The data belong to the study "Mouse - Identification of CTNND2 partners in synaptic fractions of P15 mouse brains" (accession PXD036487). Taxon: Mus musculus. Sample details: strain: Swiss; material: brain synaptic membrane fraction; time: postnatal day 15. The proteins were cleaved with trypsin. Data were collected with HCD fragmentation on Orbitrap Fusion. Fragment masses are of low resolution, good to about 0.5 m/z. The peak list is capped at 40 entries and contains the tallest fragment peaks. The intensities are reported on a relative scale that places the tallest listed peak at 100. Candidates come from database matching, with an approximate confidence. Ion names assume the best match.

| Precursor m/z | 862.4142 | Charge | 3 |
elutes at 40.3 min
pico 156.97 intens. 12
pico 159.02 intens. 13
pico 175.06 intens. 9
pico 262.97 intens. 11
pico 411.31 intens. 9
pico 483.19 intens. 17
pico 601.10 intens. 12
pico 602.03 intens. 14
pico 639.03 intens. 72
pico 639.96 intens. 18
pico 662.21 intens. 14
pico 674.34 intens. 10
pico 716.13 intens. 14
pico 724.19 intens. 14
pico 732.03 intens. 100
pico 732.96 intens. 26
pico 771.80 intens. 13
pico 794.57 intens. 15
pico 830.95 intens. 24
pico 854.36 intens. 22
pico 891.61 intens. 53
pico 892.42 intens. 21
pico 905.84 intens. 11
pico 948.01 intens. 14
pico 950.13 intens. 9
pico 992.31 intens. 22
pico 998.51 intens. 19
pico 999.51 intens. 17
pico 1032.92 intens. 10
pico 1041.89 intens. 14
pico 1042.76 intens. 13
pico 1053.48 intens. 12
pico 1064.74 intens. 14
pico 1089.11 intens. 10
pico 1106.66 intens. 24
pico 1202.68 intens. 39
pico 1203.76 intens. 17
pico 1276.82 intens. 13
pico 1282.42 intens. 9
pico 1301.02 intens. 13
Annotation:
175.06	y1+
483.19	y5+
411.31	y8++
1276.82	y13+
639.03	y13++
948.01	y19++
998.51	y20++
1041.89	y21++
1106.66	y22++
159.02	b2+
674.34	b7-NH3+
891.61	y18++ or b9+
Best candidate: SASQESTLSDDSTPPSSSPKIPGGPR
Estimated confidence: highly likely
Molecular formula: C106H173N31O44 | Monoisotopic mass: 2584.2253 Da | Precursor mass error: -1.7 ppm | Matched intensity: 34% | Organism: Mus musculus | Precursor neutral mass: 2584.221 Da | Residues the ladder does not order: S1-A2, S3-Q4, L8-T13, P14-S18, P19-I21, P22-P25